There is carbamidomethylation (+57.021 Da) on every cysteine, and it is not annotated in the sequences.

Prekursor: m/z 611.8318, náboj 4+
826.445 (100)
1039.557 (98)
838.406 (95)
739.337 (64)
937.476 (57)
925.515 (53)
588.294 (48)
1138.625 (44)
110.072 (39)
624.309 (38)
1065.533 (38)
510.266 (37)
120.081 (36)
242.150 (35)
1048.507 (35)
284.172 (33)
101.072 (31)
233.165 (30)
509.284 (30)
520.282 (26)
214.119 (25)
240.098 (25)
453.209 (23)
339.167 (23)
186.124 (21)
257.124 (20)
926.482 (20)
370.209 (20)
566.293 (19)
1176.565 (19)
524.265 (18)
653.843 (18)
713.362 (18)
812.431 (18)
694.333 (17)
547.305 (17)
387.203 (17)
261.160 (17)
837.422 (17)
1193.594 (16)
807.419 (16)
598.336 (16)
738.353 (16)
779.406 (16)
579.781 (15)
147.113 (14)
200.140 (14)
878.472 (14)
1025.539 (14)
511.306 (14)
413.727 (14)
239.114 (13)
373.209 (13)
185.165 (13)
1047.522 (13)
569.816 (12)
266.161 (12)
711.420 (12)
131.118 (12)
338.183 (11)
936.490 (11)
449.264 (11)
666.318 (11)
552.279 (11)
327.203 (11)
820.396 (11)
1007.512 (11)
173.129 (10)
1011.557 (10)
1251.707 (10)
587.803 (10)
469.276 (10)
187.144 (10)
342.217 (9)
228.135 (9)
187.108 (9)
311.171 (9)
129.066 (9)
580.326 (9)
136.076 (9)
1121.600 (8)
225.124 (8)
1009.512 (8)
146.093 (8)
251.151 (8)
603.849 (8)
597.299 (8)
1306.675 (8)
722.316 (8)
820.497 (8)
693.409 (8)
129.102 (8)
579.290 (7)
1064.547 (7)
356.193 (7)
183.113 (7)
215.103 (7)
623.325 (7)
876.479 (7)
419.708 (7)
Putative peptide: IFIHSLDVNVIQQVVDNPQ[Deamidated]HK (moderate, 65%) / IFIHSLDVNVIQQVVDN[Deamidated]PQHK (very weak, 30%)
From protein: BPI fold-containing family A member 2 (BPIFA2, Q96DR5) | Location: 222-242 | Precursor neutral mass: 2443.298 Da
Fragment matches, taking the likeliest candidate:
mz,ion
101.072,immonium Q
110.072,immonium H
120.081,immonium F
129.102,y1-H2O
147.113,y1
186.124,VN-CO internal
187.108,DV-CO internal
200.140,QV-CO internal
214.119,VN internal
215.103,DV internal
228.135,QV internal
233.165,a2
242.150,IQ internal
251.151,IH internal
257.124,QQ internal
261.160,b2
266.161,y2-H2O
284.172,y2
327.203,NVI internal
338.183,IHS internal
356.193,QQV internal
370.209,IQQ internal
413.727,b7 2+
419.708,y7 2+
453.209,HSLD internal
469.276,VIQQ internal
510.266,y4
511.306,b4
520.282,b9 2+
524.265,y9-H2O 2+
569.816,b10 2+
580.326,b5-H2O
588.294,y10-H2O 2+
597.299,y10 2+
598.336,b5
624.309,y5
653.843,y11 2+
693.409,b6-H2O
711.420,b6
722.316,y6-NH3
739.337,y6
820.396,y7-H2O
826.445,b7
838.406,y7
925.515,b8
937.476,y8
1011.557,a9
1039.557,b9
1047.522,y9-H2O
1048.507,y9-NH3
1065.533,y9
1121.600,b10-NH3
1138.625,b10
1176.565,y10-NH3
1193.594,y10
1251.707,b11
1306.675,y11

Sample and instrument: The analysed material came from Homo sapiens. Recorded for this sample: material: stimulated saliva; extract: LysC and trypsin digest; method: nano-LC C18 reversed phase, Q Exactive HF, top12 DDA HCD. Digested with trypsin. Fragmented using HCD.